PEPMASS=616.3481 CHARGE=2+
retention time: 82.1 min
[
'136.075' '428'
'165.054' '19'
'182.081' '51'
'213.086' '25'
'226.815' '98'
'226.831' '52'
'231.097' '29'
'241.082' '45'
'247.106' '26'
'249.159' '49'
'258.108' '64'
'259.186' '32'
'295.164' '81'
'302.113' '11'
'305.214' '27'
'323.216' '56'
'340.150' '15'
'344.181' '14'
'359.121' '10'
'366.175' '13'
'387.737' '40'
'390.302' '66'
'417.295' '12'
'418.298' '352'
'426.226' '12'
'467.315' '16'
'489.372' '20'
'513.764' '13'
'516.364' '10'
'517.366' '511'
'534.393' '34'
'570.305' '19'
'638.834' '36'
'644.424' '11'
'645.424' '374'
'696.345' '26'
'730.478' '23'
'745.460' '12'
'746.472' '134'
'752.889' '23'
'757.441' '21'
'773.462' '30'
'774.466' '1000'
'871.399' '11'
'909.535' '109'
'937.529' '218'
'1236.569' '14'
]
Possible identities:
1. [TMTpro]-LVQEYLY, almost certain, 98%
Modified residues: a TMTpro tag on the N-terminus
Molecular formula: C53[13C]7H91N9[15N]2O16
Precursor mass error: -0.4 ppm
Share of listed intensity explained: 81%
Cleavages seen: 6 of 6
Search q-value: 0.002
Precursor neutral mass: 1230.682 Da
Residues whose order the peaks leave open: none
Fragment matches: y1+ +Y 182.08; y2+ +L 295.16; b1+ +[TMTpro]-L 418.30; b2+ +V 517.37; b3+ +Q 645.42; b4+ +E 774.47; b5+ +Y 937.53; b4-NH3+ 757.44; a1+ 390.30; a2+ 489.37; a4+ 746.47; a5+ 909.54; QE internal 258.11; immonium Y 136.08; tag ion 305.21

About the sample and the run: Digestion protease: trypsin. Spectra were acquired on Orbitrap Fusion Lumos.